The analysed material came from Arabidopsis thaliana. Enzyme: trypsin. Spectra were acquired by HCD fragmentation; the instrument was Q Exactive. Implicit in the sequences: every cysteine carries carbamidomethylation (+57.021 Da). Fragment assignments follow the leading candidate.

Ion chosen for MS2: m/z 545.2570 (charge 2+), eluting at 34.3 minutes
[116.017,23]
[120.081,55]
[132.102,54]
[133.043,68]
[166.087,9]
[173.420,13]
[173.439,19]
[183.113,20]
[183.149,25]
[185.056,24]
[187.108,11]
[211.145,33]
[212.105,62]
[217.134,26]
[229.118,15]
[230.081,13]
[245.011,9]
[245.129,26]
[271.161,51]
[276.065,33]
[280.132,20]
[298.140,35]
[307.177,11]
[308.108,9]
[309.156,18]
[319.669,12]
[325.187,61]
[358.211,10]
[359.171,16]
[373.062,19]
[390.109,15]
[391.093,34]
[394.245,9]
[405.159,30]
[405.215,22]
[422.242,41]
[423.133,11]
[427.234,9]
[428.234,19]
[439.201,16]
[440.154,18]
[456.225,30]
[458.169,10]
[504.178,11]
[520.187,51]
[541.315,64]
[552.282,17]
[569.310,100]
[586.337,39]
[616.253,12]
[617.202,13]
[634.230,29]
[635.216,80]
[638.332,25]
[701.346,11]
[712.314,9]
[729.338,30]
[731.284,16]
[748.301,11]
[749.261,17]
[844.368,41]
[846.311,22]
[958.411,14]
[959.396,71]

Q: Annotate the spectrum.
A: 132.102 (y1); 211.145 (b2); 325.187 (b3); 422.242 (b4); 569.310 (b5); 729.338 (b6); 844.368 (b7); 958.411 (b8); 229.118 (y2-NH3); 504.178 (y4-NH3); 748.301 (y6-NH3); 959.396 (y8-NH3); 307.177 (b3-H2O); 405.215 (b4-NH3); 552.282 (b5-NH3); 712.314 (b6-NH3); 183.149 (a2); 394.245 (a4); 541.315 (a5); 701.346 (a6); 309.156 (int PNP); 359.171 (int NPF); 390.109 (int CDN); 405.159 (int PFC); 423.133 (int FCD); 456.225 (int PNPF); 520.187 (int PFCD); 616.253 (int PNPFC); 634.230 (int PFCDN); 731.284 (int PNPFCD); 120.081 (immonium F); 133.043 (immonium C(cam))

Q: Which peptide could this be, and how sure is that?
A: LPNPFCDNL 99%

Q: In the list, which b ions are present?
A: b2, b3, b4, b5, b6, b7 and b8.